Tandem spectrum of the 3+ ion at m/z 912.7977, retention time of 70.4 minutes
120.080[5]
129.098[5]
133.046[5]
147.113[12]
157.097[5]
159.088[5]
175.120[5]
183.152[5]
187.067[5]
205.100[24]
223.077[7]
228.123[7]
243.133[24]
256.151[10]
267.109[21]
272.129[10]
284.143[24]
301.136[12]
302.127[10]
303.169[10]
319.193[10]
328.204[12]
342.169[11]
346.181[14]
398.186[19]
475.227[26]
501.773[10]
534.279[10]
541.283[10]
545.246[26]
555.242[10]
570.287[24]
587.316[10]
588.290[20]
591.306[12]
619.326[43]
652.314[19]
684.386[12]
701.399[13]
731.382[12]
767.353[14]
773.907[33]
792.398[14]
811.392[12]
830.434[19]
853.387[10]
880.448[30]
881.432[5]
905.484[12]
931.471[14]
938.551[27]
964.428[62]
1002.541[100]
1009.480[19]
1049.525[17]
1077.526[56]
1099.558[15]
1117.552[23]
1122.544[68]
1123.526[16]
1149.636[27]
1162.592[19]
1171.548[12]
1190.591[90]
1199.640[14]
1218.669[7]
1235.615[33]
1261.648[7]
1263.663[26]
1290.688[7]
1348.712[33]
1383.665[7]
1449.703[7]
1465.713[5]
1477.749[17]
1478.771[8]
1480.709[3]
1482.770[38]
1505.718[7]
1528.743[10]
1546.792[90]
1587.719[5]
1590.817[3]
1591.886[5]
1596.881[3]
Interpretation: HEPVGVC(+57.02)GQIIPWNFPLLM(+15.99)QAWK
Estimated confidence: fairly high
PTMs: carbamidomethylation on C7 and oxidation on M19; Theoretical neutral mass: 2735.3716 Da; Explained intensity: 40%; Bond coverage: 10 of 22; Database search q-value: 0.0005; Order not shown by the fragments: H1-E2, P3-V6, C7-Q9, P12-W13, N14-F15, L18-W22
Peak assignments: 120.08 (imm. F), 147.11 (y1), 267.11 (b2), 501.77 (y8++), 619.33 (b6), 773.91 (y12++), 792.40 (y6), 830.43 (y13++), 905.48 (y7), 938.55 (y8-CH4SO), 964.43 (b9), 1002.54 (y8), 1049.53 (a10), 1077.53 (b10), 1190.59 (b11), 1263.66 (y10), 1546.79 (y12)

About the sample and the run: Proteins were proteolysed with trypsin.